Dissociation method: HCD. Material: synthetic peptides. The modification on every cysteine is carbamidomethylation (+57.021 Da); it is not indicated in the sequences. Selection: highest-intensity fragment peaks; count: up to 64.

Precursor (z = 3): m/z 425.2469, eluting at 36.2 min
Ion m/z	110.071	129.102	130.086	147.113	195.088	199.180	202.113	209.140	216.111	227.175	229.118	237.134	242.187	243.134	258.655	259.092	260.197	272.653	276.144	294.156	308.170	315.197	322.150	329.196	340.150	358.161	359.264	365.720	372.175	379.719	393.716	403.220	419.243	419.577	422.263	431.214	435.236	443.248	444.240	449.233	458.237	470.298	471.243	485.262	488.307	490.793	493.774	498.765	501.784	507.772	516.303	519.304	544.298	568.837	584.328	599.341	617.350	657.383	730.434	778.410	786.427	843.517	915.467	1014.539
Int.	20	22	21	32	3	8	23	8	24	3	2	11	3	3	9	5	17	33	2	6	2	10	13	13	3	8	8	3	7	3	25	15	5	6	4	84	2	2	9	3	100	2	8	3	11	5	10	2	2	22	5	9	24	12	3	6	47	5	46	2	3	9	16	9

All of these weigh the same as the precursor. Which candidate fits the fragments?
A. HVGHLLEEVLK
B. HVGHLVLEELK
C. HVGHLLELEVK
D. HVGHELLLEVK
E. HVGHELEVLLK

Option A. Matched b and y ions stand at 26 for A, 18 for B, 20 for C, 13 for D and 13 for E.

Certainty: 0.99
Peaks accounted for: 110.07 is imm. H, 129.10 is y1-H2O, 130.09 is y1-NH3, 147.11 is y1, 195.09 is internal-GH, 199.18 is internal-LL-CO, 209.14 is a2, 216.11 is b4++, 227.18 is internal-LL, 229.12 is internal-EV, 237.13 is b2, 242.19 is y2-H2O, 243.13 is internal-LE, 259.09 is internal-EE, 260.20 is y2, 272.65 is b5++, 276.14 is b3-H2O, 294.16 is b3, 308.17 is internal-GHL, 329.20 is b6++, 340.15 is internal-EEV-H2O, 358.16 is internal-EEV, 359.26 is y3, 365.72 is y6++, 372.18 is internal-LEE, 393.72 is b7++, 403.22 is a4, 419.24 is precursor-H2O+++, 419.58 is precursor-H2O+++ isotope, 422.26 is y7++, 431.21 is b4, 449.23 is b8-H2O++, 458.24 is b8++, 470.30 is y4-H2O, 471.24 is internal-LEEV, 485.26 is internal-LLEE, 488.31 is y4, 490.79 is y8++, 498.77 is b9-H2O++, 507.77 is b9++, 516.30 is a5, 519.30 is y9++, 544.30 is b5, 568.84 is y10++, 599.34 is y5-H2O, 617.35 is y5, 657.38 is b6, 730.43 is y6, 786.43 is b7, 843.52 is y7, 915.47 is b8, 1014.54 is b9